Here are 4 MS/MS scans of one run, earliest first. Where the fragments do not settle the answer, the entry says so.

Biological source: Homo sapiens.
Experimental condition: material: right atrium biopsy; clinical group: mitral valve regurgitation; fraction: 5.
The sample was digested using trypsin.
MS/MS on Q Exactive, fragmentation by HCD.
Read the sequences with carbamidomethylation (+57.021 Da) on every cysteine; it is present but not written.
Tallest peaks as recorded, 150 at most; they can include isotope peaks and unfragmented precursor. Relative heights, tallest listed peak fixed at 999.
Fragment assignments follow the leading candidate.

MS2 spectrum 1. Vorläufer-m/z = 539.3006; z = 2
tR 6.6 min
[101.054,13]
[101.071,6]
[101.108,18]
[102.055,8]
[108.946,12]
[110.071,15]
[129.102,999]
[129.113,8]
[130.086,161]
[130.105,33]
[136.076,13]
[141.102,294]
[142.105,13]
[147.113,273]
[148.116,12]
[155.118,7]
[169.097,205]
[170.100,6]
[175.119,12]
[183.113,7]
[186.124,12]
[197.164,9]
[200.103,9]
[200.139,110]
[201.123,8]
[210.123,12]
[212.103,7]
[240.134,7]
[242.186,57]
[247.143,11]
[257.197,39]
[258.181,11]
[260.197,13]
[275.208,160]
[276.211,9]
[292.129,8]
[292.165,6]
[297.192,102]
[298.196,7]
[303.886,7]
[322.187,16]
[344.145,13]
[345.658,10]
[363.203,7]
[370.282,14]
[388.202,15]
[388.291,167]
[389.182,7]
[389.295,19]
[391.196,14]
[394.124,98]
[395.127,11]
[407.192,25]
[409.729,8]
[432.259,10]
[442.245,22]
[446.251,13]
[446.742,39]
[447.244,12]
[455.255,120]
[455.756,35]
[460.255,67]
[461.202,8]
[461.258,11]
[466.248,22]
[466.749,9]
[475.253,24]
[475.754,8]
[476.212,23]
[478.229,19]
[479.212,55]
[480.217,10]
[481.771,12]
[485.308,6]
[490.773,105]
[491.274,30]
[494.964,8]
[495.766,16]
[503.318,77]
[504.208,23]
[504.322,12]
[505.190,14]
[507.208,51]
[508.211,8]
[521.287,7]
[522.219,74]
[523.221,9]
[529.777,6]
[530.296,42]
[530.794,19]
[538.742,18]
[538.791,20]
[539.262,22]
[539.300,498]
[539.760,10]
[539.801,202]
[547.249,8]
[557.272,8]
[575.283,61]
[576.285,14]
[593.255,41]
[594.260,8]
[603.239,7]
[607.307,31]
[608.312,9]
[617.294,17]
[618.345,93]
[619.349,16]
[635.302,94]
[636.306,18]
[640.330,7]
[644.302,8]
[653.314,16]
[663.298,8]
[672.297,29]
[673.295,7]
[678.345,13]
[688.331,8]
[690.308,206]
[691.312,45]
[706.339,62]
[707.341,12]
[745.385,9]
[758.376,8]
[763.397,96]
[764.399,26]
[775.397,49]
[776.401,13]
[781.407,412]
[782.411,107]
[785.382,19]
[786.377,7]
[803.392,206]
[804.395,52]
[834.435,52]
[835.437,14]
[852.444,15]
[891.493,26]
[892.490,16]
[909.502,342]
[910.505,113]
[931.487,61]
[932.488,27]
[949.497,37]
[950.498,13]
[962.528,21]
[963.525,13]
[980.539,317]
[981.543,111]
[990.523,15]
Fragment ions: 147.113 y1+ | 275.208 y2+ | 388.291 y3+ | 409.729 y7++ | 949.497 y8+ | 475.253 y8++ | 690.308 b6+ | 345.658 b6++ | 803.392 b7+ | 931.487 b8+ | 466.248 b8++ | 129.102 y1-H2O+ | 130.086 y1-NH3+ | 257.197 y2-H2O+ | 258.181 y2-NH3+ | 370.282 y3-H2O+ | 672.297 b6-H2O+ | 785.382 b7-H2O+ | 101.108 a1+ | 775.397 a7+ | 530.296 p-H2O++ | 539.300 p++ | 102.055 E immonium | 130.105 y1-H2O+ 13C | 148.116 y1+ 13C | 276.211 y2+ 13C | 389.295 y3+ 13C | 466.749 b8++ 13C | 475.754 y8++ 13C | 530.794 p-H2O++ 13C | 539.801 p++ 13C | 673.295 b6-H2O+ 13C | 691.312 b6+ 13C | 776.401 a7+ 13C | 804.395 b7+ 13C | 932.488 b8+ 13C | 950.498 y8+ 13C
Assignment: KMTEAELKK, probability 0.35

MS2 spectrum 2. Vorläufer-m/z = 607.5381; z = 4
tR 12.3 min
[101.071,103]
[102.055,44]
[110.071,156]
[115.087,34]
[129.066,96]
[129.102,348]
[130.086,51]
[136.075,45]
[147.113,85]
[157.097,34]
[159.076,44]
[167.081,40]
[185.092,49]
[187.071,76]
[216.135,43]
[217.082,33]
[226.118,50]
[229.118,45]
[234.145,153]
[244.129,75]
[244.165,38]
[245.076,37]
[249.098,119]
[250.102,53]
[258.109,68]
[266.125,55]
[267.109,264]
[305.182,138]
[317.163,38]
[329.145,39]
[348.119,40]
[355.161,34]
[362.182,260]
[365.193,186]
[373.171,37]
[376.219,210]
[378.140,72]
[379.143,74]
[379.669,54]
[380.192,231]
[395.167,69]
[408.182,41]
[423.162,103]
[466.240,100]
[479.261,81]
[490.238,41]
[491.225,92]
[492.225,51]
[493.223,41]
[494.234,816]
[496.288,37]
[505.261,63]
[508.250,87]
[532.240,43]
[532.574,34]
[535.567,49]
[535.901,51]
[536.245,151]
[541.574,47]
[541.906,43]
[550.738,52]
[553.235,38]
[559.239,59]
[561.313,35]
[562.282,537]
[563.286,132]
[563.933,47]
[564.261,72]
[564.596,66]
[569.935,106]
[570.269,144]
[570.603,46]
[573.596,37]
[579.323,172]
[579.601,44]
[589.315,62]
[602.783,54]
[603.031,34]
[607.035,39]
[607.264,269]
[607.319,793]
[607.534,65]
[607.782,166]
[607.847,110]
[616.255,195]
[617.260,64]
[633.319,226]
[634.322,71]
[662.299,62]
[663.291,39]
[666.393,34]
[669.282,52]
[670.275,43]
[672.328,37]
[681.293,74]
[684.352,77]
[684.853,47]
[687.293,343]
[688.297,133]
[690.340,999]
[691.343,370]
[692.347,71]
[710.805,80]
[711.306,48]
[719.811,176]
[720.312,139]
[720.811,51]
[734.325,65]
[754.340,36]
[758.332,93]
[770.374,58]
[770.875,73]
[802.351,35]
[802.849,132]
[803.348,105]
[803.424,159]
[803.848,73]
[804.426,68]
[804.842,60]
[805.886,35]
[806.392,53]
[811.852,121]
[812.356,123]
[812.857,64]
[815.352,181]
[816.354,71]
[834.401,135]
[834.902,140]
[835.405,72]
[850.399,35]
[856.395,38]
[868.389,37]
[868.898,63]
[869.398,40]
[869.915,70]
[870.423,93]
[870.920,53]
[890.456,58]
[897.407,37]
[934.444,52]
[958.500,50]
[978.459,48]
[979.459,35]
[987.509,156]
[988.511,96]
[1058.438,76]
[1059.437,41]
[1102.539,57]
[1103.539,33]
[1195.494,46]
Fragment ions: nothing assigned
Assignment: unknown

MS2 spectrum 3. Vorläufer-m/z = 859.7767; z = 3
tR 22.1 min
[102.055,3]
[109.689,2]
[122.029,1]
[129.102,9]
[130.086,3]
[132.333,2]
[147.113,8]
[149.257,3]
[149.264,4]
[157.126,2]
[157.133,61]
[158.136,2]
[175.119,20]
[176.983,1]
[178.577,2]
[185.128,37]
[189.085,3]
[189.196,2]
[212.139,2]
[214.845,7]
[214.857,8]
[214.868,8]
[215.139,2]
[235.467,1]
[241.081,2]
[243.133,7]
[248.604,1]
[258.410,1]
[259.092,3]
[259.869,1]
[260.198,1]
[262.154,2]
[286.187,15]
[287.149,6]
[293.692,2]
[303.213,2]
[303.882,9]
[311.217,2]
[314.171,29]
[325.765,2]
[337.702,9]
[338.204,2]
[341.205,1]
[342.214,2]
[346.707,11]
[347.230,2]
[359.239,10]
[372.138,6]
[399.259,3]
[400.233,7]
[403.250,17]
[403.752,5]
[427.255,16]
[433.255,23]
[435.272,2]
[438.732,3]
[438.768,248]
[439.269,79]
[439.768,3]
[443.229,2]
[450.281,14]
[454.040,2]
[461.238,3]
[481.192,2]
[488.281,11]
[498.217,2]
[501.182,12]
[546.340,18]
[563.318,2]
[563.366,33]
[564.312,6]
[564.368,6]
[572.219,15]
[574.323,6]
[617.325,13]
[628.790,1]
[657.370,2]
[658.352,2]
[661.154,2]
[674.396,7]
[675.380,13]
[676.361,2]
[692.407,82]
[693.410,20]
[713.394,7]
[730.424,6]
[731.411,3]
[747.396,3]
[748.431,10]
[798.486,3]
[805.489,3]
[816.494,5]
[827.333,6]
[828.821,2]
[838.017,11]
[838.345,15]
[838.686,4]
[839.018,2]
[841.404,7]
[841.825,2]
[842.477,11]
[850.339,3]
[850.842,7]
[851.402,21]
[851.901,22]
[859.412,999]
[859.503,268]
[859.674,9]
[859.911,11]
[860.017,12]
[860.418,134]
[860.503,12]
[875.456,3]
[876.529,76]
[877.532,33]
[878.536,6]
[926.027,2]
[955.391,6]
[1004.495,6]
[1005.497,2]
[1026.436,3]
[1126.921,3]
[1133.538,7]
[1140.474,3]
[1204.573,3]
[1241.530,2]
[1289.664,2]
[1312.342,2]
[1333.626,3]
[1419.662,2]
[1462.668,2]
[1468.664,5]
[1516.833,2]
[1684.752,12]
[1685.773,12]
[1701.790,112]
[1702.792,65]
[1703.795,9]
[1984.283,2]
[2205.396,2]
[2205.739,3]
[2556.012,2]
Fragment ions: nothing assigned
Assignment: no reliable match

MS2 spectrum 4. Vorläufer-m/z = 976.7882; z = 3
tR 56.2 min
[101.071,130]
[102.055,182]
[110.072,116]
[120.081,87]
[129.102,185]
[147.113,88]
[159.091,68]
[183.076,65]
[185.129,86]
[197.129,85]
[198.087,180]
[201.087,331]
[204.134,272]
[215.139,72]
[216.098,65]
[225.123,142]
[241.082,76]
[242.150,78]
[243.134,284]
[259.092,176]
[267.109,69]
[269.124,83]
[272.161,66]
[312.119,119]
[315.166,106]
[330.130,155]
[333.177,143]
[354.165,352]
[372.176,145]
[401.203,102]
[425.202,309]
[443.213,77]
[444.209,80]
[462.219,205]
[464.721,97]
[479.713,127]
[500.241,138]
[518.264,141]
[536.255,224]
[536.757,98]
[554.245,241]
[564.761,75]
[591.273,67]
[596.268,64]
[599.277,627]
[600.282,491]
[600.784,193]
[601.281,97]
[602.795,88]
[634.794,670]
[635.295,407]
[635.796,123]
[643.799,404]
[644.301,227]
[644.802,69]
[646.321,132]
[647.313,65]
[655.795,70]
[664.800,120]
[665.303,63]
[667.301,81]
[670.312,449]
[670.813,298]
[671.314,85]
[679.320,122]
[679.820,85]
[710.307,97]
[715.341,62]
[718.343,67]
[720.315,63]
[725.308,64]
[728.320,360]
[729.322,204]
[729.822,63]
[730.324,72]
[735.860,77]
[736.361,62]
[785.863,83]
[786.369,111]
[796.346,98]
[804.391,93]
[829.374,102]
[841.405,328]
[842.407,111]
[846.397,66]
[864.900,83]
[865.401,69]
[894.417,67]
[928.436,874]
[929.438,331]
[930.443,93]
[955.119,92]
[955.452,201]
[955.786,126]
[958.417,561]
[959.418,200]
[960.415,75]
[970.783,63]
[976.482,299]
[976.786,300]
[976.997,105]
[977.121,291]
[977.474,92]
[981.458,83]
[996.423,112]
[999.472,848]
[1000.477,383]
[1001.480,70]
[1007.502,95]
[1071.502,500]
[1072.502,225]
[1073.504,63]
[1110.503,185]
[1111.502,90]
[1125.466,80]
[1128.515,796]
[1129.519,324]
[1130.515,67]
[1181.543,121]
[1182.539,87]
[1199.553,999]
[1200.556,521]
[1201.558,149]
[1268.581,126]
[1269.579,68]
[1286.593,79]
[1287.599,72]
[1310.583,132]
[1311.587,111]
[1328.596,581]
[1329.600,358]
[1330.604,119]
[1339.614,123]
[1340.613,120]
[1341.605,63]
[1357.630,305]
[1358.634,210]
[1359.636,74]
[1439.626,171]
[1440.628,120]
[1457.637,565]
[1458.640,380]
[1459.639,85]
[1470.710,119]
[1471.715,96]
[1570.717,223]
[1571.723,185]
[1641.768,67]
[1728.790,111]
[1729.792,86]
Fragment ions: nothing assigned
Assignment: not identified